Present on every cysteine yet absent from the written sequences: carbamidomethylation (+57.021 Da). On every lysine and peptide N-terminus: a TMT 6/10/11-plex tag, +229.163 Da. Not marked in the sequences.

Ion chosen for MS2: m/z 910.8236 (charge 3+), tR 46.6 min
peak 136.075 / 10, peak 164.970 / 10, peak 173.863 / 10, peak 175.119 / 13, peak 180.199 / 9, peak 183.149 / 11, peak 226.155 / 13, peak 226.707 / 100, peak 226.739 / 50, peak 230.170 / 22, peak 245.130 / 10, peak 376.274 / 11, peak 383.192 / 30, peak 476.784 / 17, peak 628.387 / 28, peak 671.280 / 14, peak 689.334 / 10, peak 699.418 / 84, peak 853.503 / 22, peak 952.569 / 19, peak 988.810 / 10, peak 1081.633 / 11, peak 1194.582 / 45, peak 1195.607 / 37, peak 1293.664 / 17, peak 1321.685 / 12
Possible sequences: {"EVVAAPGVELGSVVPFTTMQGAVSR": "probable, 90%"}
PTMs: only the fixed ones | Calculated mass: 2729.4625 Da | Cleavages seen: 7 of 24
Fragment ions: 175.119 = y1, 1194.582 = y11, 1293.664 = y12, 628.387 = b4, 699.418 = b5, 853.503 = b7, 952.569 = b8, 245.130 = y2-NH3, 383.192 = internal PGVE, 230.170 = whole tag

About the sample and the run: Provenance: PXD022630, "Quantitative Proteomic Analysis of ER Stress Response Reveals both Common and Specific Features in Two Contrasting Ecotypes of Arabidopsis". Sample: Arabidopsis thaliana. Experimental condition: material: whole seedlings. The proteins had been digested by trypsin. Acquisition: HCD on Q Exactive.